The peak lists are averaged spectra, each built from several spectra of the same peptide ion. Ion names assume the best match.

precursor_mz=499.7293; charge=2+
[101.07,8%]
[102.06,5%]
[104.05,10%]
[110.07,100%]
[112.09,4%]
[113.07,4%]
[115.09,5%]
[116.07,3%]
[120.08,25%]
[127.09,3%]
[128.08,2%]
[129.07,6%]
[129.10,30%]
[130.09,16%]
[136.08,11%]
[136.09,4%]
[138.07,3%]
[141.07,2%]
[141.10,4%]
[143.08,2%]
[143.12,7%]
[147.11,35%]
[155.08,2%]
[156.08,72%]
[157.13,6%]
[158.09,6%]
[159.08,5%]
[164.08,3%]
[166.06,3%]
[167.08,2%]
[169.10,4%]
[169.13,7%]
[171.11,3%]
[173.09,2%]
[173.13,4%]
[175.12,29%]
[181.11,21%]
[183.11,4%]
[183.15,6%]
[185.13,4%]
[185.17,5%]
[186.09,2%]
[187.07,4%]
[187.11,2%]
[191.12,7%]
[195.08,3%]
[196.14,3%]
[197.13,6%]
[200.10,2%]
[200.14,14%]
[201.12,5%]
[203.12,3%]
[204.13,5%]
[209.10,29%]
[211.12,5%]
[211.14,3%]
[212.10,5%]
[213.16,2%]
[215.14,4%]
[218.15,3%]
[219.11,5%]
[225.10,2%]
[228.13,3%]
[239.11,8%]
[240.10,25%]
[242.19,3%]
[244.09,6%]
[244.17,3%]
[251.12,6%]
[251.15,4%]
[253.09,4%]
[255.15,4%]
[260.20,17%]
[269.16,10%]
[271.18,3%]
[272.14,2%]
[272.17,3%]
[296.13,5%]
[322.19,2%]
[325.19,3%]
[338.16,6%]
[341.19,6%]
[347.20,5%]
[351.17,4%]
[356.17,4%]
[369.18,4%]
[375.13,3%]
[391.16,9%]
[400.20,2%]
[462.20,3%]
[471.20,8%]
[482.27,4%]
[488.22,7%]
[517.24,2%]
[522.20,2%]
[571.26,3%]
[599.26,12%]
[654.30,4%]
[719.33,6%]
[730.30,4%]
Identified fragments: 156.08 y1 +H | 269.16 y2 +L | 400.20 y3 +M | 209.10 b2 +HA | 356.17 b3 +F | 471.20 b4 +D | 599.26 b5 +Q | 730.30 b6 +M | 138.07 y1-H2O | 251.15 y2-H2O | 338.16 b3-H2O | 181.11 a2 | 571.26 a5 | 375.13 internal-DQM | 391.16 internal-FDQ | 462.20 internal-AFDQ | 488.22 internal-DQML | 522.20 internal-FDQM | 101.07 imm(Q) | 104.05 imm(M) | 110.07 imm(H) | 120.08 imm(F)
Peptide: HAFDQMLH - near certain, 99%
Modifications: none | Bond coverage: 6 of 7 | Species: Escherichia coli | Stretches of unproven order: H1-A2

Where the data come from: The sample under study is from Escherichia coli. MS2 fragmentation method: HCD.